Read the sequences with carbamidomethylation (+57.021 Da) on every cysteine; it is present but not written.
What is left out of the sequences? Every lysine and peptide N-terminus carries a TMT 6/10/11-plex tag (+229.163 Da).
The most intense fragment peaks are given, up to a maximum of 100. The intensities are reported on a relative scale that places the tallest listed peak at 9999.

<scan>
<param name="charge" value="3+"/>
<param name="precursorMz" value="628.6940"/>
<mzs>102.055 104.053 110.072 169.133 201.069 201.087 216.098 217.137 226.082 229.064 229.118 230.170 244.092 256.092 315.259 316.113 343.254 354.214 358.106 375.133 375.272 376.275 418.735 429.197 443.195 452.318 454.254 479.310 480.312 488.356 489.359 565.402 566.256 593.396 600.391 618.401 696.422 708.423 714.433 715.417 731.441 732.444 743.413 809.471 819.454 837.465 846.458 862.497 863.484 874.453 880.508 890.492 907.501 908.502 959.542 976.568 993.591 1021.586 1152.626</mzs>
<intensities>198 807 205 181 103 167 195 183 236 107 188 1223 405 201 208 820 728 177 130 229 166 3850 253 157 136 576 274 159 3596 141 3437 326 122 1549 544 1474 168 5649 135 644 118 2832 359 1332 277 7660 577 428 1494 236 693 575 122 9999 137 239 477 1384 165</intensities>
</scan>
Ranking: {"LHIDEALMNELK": 0.99}
Modifications: only the fixed ones
Mass error: +0.5 ppm
Share of listed intensity explained: 94%
Bonds covered: 11 of 11
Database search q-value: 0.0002
Neutral mass: 1883.060 Da
Residues whose order the peaks leave open: none
Peak identities:
m/z 908.502: b6
m/z 837.465: b5
m/z 708.423: b4
m/z 376.275: y1
m/z 480.312: b2
m/z 489.359: y2
m/z 732.444: y4
m/z 593.396: b3
m/z 863.484: y5
m/z 618.401: y3
m/z 1021.586: b7
m/z 809.471: a5
m/z 230.170: tag ion
m/z 316.113: DEA internal
m/z 104.053: imm M
m/z 343.254: b1
m/z 880.508: a6
m/z 715.417: y4-17
m/z 846.458: y5-17
m/z 452.318: a2
m/z 890.492: b6-18
m/z 600.391: y3-18
m/z 993.591: a7
m/z 244.092: NE internal
m/z 565.402: a3
m/z 819.454: b5-18
m/z 976.568: y6
m/z 226.082: NE-18 internal
m/z 375.133: MNE internal
m/z 315.259: a1
m/z 110.072: imm H
m/z 102.055: imm E
m/z 216.098: NE-28 internal
m/z 229.118: ID internal
m/z 201.087: EA internal
m/z 1152.626: b8
m/z 429.197: IDEA internal
m/z 959.542: y6-17
m/z 714.433: y4-18

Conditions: The sample was prepared from Staphylococcus aureus. Two-dimensional thermal proteome profiling (temperature and ticagrelor concentration) was used to find proteins whose stability or abundance changes when Staphylococcus aureus lysate or live cells are exposed to the antiplatelet drug ticagrelor. This was part of a study of drug combinations in Gram-positive bacteria, where ticagrelor synergised with cationic antibiotics. Cleaved with trypsin. Acquisition instrument: Q Exactive.